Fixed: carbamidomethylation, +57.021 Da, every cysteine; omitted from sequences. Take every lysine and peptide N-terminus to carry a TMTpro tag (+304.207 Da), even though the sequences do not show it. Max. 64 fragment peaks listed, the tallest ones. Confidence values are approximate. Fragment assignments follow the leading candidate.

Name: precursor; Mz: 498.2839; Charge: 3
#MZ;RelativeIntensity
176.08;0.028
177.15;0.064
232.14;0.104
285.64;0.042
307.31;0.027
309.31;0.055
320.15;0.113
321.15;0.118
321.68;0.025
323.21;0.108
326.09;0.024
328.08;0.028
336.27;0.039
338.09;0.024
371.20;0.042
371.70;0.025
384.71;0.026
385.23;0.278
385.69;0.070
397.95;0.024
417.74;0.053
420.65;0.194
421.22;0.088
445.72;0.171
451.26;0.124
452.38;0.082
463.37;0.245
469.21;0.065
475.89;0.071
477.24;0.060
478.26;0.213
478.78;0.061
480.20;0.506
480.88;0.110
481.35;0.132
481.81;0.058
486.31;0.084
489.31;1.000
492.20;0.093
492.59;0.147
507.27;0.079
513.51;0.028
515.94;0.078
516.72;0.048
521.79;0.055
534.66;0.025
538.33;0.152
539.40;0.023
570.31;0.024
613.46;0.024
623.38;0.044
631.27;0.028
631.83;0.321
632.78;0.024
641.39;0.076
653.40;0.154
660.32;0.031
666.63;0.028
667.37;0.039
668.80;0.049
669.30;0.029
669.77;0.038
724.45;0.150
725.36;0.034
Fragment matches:
  451.26 y1 +K
  538.33 y2 +S
  653.40 y3 +D
  724.45 y4 +A
  570.31 b2 +HQ
  641.39 b3 +A
  321.15 b3^2
  385.23 b4^2 +Q
  420.65 b5^2 +A
  478.26 b6^2 +D
  623.38 b3-H2O
  492.59 p-H2O^3
  539.40 y2 iso1
  725.36 y4 iso1
Best hit: HQAQADSK
Estimated confidence: confident, 99%
Mods: only the fixed ones
Molecular formula: C51[13C]14H107N15[15N]4O20
Backbone bonds with an ion: 6 of 7
Protein match: Helicase-like (KY5_6034, A0A291QHH6)
Taxon: Streptomyces formicae
Observed mass: 1491.830 Da
Stretches of unproven order: H1-Q2

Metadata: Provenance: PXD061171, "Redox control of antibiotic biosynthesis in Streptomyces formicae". The biological source of the sample is Streptomyces formicae. Sample details: material: whole-cell biomass; medium: SFM agar; time: 5 days growth. For digestion, trypsin was used. The instrument in this experiment was Orbitrap Eclipse; ions were fragmented by CID. Fragment masses are of low resolution, good to about 0.5 m/z.